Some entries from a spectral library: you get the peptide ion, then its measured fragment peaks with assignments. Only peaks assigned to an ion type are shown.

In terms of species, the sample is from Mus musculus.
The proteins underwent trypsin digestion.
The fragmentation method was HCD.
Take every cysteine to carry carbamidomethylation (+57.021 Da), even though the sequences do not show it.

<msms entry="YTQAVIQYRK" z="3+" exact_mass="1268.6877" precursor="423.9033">
<mzs>129.102 136.076 147.113 230.113 237.123 247.108 301.151 466.277 594.335 707.420 806.485 877.527</mzs>
<intensities>118 999 53 52 42 41 38 118 136 187 49 60</intensities>
<assignment>"y1-H2O" "immonium Y" "y1" "int TQ" "a2" "b2-H2O" "int TQA" "y3" "y4" "y5" "y6" "y7"</assignment>
</msms>
Confidence: 0.99

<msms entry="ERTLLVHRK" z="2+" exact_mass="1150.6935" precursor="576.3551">
<mzs>110.072 112.087 129.102 130.086 147.113 269.125 286.151 440.272 503.300 511.833 539.341 567.348 567.842 613.366 652.426 712.434 765.507 849.498 866.553</mzs>
<intensities>395 190 937 313 999 292 89 79 320 190 160 154 509 81 78 306 93 131 246</intensities>
<assignment>"immonium H" "immonium R-NH3" "y1-H2O" "y1-NH3" "y1" "b2-NH3" "b2" "y3" "b8²⁺" "y8²⁺" "y4" "p-H2O²⁺" "p-NH3²⁺" "b5" "y5" "b6" "y6" "b7" "y7"</assignment>
</msms>
Confidence: 0.99

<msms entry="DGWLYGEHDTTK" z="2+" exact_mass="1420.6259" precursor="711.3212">
<mzs>110.072 129.102 130.086 136.076 147.113 159.092 244.108 248.160 253.093 324.130 331.140 341.124 349.208 359.135 439.158 464.235 472.219 475.713 487.193 583.283 601.294 730.335 769.347 787.359 932.407 950.422 1063.505</mzs>
<intensities>62 74 51 76 71 999 47 29 68 19 24 81 39 281 55 68 31 27 21 19 84 27 18 154 28 203 69</intensities>
<assignment>"immonium H" "y1-H2O" "y1-NH3" "immonium Y" "y1" "immonium W" "int GW" "y2" "int HD" "int GEH" "a3" "b3-H2O" "y3" "b3" "int GEHD" "y4" "b4" "y8²⁺" "int YGEH" "y5-H2O" "y5" "y6" "y7-H2O" "y7" "y8-H2O" "y8" "y9"</assignment>
</msms>
Confidence: 0.99

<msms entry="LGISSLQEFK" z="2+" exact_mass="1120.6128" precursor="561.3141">
<mzs>101.071 120.081 129.103 130.086 143.118 147.113 171.113 173.129 201.124 230.114 242.150 258.108 258.146 284.196 294.181 371.192 405.214 416.215 423.224 533.271 534.256 551.282 664.366 751.399 838.431 1008.536</mzs>
<intensities>160 366 291 177 382 231 415 293 259 61 207 413 59 68 479 155 272 87 248 52 209 170 79 298 999 371</intensities>
<assignment>"immonium Q" "immonium F" "y1-H2O" "y1-NH3" "a2" "y1" "b2" "int IS-CO" "int IS" "int QE-CO" "int LQ" "int QE" "int GIS" "b3" "y2" "int LQE" "y3-H2O" "int SSLQ" "y3" "y4-H2O" "y4-NH3" "y4" "y5" "y6" "y7" "y9"</assignment>
</msms>
Confidence: 0.99

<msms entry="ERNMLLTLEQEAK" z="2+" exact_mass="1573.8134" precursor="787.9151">
<mzs>101.071 102.055 129.102 130.086 147.113 200.139 218.150 240.098 258.109 269.125 329.182 347.193 383.167 420.723 457.241 458.225 475.253 477.263 604.295 616.322 644.317 757.404 778.909 818.420 840.437 858.452 943.537 971.534 1100.579 1200.635 1228.627 1329.676 1357.672</mzs>
<intensities>291 305 999 418 720 121 789 314 329 134 348 220 87 133 87 206 213 125 97 86 230 401 97 117 245 435 265 515 520 83 364 248 298</intensities>
<assignment>"immonium Q" "a1" "y1-H2O" "y1-NH3" "y1" "y2-H2O" "y2" "int EQ-H2O" "int EQ" "b2-NH3" "y3-H2O" "y3" "b3-NH3" "b7-H2O²⁺" "y4-H2O" "y4-NH3" "y4" "b8-H2O²⁺" "y5" "a5" "b5" "b6" "p-H2O²⁺" "y7" "b7-H2O" "b7" "a8" "b8" "b9" "a10" "b10" "a11" "b11"</assignment>
</msms>
Confidence: 0.99

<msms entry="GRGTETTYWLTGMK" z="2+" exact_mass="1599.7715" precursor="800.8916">
<mzs>129.102 130.086 136.076 147.113 159.092 197.103 278.153 335.174 436.222 532.274 549.306 703.337 866.399 1024.481 1052.483 1323.626</mzs>
<intensities>853 648 671 999 753 102 121 457 481 218 120 132 495 344 237 109</intensities>
<assignment>"y1-H2O" "y1-NH3" "immonium Y" "y1" "immonium W" "b2-NH3" "y2" "y3" "y4" "y5-NH3" "y5" "b7" "b8" "a9" "b9" "b12"</assignment>
</msms>
Confidence: 0.99